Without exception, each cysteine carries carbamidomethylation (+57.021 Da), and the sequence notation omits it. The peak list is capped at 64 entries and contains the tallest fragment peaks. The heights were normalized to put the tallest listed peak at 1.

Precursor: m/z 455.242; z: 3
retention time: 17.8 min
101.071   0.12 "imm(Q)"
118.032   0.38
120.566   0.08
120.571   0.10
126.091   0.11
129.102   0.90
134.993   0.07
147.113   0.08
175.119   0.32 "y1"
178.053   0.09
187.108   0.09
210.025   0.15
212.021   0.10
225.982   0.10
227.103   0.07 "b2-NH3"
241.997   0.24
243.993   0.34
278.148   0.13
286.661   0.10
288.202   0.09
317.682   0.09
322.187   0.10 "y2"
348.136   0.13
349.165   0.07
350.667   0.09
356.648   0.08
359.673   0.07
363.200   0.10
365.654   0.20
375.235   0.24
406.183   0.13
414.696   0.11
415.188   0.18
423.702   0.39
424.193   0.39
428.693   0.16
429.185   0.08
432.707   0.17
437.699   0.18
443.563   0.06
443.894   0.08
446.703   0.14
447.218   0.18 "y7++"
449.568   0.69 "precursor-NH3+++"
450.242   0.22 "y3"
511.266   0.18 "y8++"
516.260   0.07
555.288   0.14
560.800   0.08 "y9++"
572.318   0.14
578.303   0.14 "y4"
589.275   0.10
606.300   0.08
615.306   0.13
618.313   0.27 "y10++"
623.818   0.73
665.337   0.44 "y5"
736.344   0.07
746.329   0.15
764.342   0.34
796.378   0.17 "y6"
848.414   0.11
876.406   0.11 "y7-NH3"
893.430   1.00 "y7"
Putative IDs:
#1 KDVKPMSQQFR - almost certain, 99%
Modifications: none; Molecular formula: C59H98N18O17S; Calculated monoisotopic mass: 1362.7078 Da; Share of listed intensity explained: 33%; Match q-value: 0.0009; Protein match: Zinc finger protein sdc-3 (sdc-3, P34706); Protein positions: 2008-2018; Taxon: Caenorhabditis elegans

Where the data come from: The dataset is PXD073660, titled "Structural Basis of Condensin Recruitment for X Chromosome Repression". Species of origin: Caenorhabditis elegans. Recorded for this sample: treatment: BS3 cross-linking; dose: 0.5 mM BS3; extract: in-gel trypsin digest of cross-linked bands. Proteolysis: trypsin. Acquisition was done on Orbitrap Ascend.